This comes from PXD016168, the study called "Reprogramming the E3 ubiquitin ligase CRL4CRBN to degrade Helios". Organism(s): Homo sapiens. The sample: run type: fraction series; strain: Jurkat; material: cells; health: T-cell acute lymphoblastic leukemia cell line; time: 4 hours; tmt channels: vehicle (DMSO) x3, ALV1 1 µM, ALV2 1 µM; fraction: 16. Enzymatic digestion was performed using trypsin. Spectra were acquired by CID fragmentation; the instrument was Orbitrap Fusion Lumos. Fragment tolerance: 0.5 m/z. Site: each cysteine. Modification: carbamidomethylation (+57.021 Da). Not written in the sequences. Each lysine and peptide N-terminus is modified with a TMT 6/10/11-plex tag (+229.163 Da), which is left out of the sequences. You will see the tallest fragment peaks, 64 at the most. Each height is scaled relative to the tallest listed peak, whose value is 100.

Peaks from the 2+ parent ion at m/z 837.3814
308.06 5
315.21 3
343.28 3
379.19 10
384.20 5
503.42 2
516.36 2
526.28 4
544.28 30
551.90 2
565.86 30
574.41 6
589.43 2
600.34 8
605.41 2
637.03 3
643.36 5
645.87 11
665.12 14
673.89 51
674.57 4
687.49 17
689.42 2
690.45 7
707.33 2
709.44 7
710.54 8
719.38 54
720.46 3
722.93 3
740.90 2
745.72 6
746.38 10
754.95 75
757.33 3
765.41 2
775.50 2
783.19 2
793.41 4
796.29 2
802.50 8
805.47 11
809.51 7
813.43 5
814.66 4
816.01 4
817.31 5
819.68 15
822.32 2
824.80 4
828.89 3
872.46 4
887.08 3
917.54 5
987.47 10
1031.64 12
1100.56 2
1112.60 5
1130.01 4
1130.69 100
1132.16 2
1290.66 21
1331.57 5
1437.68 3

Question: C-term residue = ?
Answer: F, that is, phenylalanine.

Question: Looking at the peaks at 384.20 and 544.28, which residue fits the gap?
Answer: It works out to 160.08, which fits cysteine (C) with carbamidomethylation (residue mass 160.03).

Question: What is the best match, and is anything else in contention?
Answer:
  ICALDDNVCM(+15.99)AF 99%

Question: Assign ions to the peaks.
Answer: 384.20: y3, 544.28: y4, 643.36: y5, 757.33: y6, 872.46: y7, 987.47: y8, 1100.56: y9, 1331.57: y11, 343.28: b1, 503.42: b2, 574.41: b3, 687.49: b4, 802.50: b5, 917.54: b6, 1031.64: b7, 1130.69: b8, 1290.66: b9, 1437.68: b10, 526.28: y4-H2O, 1112.60: b8-H2O

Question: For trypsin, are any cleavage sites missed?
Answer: Missed sites: 0.

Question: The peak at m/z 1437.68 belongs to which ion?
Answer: The peak at m/z 1437.68 is assigned to b10, which represents the first 10 residues (ICALDDNVCM), charge 1+.

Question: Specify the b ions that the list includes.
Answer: b1, b2, b3, b4, b5, b6, b7, b8, b9 and b10.